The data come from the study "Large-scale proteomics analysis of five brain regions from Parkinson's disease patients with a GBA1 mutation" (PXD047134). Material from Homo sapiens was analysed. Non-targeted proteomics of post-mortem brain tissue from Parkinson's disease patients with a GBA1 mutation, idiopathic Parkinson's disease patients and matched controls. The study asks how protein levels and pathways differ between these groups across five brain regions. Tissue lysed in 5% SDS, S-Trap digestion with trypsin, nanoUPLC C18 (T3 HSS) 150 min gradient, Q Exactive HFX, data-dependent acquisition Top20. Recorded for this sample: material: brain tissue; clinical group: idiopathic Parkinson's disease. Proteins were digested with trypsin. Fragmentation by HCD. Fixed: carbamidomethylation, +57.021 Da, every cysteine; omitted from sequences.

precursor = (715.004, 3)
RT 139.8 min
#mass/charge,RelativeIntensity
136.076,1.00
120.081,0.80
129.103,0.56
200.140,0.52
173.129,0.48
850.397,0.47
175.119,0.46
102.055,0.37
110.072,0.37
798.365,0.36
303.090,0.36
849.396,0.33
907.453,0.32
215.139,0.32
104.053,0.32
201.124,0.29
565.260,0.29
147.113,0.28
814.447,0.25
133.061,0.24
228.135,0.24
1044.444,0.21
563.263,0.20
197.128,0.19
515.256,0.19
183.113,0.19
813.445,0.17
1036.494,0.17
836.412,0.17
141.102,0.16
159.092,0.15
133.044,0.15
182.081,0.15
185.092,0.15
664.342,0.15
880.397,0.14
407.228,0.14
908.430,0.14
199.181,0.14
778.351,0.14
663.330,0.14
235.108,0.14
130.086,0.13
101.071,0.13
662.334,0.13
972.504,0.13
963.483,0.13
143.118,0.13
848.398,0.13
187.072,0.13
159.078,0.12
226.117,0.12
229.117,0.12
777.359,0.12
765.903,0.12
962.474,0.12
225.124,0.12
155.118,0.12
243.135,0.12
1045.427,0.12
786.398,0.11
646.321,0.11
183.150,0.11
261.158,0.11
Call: IEGVGAATSAELDMPFYEDK [0.90]
Mods: none | Chemical formula: C94H143N21O34S | Matched intensity: 32% | Bonds covered: 4 of 19 | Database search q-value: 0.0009 | Source protein: Microtubule-associated protein 2 (MAP2, P11137) | Protein positions: 547-566 | Organism: Homo sapiens | Observed mass: 2141.990 Da | Order taken from the database: I1-E2, G3-S9, A10-M14, P15-D19
Marked peaks: Imm-E (102.06) | Imm-M (104.05) | Imm-F (120.08) | y1-H2O (129.10) | y1-NH3 (130.09) | Imm-Y (136.08) | y1 (147.11) | a2 (215.14) | b2-H2O (225.12) | int. VGA (228.14) | b2 (243.14) | b9 (786.40) | y6 (798.37)